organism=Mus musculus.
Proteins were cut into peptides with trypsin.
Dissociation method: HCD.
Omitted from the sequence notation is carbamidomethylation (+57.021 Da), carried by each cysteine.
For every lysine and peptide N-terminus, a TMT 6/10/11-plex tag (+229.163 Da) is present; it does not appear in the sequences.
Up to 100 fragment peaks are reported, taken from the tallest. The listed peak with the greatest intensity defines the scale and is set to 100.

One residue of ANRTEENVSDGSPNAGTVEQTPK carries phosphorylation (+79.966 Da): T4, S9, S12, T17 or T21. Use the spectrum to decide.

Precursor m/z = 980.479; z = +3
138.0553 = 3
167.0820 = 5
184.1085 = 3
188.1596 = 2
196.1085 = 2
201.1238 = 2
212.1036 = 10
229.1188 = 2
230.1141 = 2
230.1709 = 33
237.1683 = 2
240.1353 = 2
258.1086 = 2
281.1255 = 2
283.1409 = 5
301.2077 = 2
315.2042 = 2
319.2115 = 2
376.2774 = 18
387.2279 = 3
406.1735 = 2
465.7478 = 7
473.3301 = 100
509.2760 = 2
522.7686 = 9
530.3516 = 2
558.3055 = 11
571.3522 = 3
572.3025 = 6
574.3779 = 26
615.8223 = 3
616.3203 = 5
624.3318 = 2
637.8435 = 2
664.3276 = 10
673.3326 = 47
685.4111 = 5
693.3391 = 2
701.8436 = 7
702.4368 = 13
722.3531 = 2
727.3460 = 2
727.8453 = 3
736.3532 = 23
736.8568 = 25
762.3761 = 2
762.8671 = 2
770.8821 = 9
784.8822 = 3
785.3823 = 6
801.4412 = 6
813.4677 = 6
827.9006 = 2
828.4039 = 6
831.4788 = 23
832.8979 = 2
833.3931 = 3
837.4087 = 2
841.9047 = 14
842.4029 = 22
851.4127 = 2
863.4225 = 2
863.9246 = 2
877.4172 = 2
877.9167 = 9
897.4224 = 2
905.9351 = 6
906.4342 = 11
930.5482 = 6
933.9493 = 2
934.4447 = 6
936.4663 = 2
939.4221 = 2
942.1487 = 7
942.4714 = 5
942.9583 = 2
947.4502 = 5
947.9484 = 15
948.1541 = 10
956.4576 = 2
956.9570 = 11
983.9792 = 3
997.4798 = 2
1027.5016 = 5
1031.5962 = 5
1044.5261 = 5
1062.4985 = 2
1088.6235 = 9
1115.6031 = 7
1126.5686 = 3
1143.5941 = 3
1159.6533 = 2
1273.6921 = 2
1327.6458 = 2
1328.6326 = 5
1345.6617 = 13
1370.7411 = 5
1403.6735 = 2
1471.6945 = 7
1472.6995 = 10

S12 fits b10++ at 673.3326, b11++ at 701.8436 and b10 at 1345.6617; the alternative, S9, fails to. S12 fits y7 at 1031.5962, y8 at 1088.6235 and y11 at 1370.7411; the alternative, T17, fails to. The signal assigned to b7++ at 522.7686, b10++ at 673.3326 and b10 at 1345.6617 is compatible with S12 and not with T4. S12 carries the modification: ANRTEENVSDGS[Phospho]PNAGTVEQTPK.

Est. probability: 99%
What each peak is: int PN-CO = 184.1085, int TV = 201.1238, int PN = 212.1036, int VE = 229.1188, int QT = 230.1141, tag ion = 230.1709, y2++ = 237.1683, int EQ = 258.1086, int PNA = 283.1409, b1 = 301.2077, y1 = 376.2774, b6++ = 465.7478, y2 = 473.3301, b7++ = 522.7686, b3 = 571.3522, b8++ = 572.3025, y3 = 574.3779, b9++ = 615.8223, b10-H2O++ = 664.3276, b10++ = 673.3326, y4-NH3 = 685.4111, b11++ = 701.8436, y4 = 702.4368, b12-H3PO4++ = 736.3532, b12-H3PO4++ isotope = 736.8568, b13-H3PO4++ = 784.8822, b5 = 801.4412, y5-H2O = 813.4677, y5 = 831.4788, b14-H3PO4++ = 841.9047, y21+++ = 842.4029, b15-H3PO4++ = 877.4172, b16-H3PO4++ = 905.9351, b16-H3PO4++ isotope = 906.4342, y6 = 930.5482, b17-H3PO4++ = 956.4576, b7-NH3 = 1027.5016, y7 = 1031.5962, b7 = 1044.5261, y8 = 1088.6235, a8 = 1115.6031, b8-NH3 = 1126.5686, b8 = 1143.5941, y9 = 1159.6533, y10 = 1273.6921, b10-H2O = 1327.6458, b10-NH3 = 1328.6326, b10 = 1345.6617, y11 = 1370.7411, b12-H3PO4 = 1471.6945, b12-H3PO4 isotope = 1472.6995